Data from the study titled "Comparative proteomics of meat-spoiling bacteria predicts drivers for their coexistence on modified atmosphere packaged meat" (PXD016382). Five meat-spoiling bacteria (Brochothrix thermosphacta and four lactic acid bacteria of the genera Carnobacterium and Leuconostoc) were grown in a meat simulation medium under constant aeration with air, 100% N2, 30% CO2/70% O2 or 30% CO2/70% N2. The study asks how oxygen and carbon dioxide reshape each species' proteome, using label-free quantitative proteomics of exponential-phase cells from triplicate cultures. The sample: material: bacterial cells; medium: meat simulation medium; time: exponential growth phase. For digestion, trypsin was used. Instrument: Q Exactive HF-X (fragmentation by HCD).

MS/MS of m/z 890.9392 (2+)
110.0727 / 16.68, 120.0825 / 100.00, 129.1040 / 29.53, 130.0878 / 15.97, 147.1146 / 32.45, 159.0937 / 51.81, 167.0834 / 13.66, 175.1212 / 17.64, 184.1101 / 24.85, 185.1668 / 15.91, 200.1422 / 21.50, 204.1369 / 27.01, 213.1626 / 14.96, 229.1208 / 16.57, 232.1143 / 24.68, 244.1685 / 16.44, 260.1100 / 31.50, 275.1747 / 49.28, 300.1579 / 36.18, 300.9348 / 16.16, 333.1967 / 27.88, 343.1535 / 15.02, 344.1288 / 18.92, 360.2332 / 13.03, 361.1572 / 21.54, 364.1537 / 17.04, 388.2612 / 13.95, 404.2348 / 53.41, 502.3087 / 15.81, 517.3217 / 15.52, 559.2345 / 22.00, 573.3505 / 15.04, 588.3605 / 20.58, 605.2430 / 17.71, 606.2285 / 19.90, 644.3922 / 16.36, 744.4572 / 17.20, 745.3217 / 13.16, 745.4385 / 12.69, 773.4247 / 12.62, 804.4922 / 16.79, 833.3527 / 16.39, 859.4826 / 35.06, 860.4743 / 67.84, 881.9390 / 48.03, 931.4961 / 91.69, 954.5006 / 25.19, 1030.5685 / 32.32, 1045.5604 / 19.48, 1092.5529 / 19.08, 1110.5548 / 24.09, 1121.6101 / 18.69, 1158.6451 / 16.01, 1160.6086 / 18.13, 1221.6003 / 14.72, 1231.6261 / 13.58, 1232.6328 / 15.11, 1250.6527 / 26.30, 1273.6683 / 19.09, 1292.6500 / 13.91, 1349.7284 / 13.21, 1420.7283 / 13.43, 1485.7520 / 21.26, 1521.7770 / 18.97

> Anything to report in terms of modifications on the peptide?
No, nothing to report.

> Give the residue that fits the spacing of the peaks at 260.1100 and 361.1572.
The difference is 101.0472, which corresponds to threonine (T), residue mass 101.0477.

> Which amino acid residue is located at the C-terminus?
Lysine, symbol K.

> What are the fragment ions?
147.1146 y1 +K, 204.1369 y2 +G, 275.1747 y3 +A, 388.2612 y4 +I, 502.3087 y5 +N, 773.4247 y8 +EAA, 931.4961 y10 +AS, 1030.5685 y11 +V, 1420.7283 y14 +FDQ, 1521.7770 y15 +T, 260.1100 b2 +QM, 361.1572 b3 +T, 129.1040 y1-H2O, 130.0878 y1-NH3, 344.1288 b3-NH3, 605.2430 b5-H2O, 606.2285 b5-NH3, 833.3527 b7-NH3, 232.1143 a2, 881.9390 parent-H2O²⁺, 364.1537 int TFD, 120.0825 immonium F

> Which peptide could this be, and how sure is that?
QMTFDQVASEAANIAGK
Match probability: 99%

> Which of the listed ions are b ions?
b2 and b3.

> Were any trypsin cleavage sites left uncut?
No.

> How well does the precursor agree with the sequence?
Against the calculated m/z of 890.9304, the error is +9.9 ppm.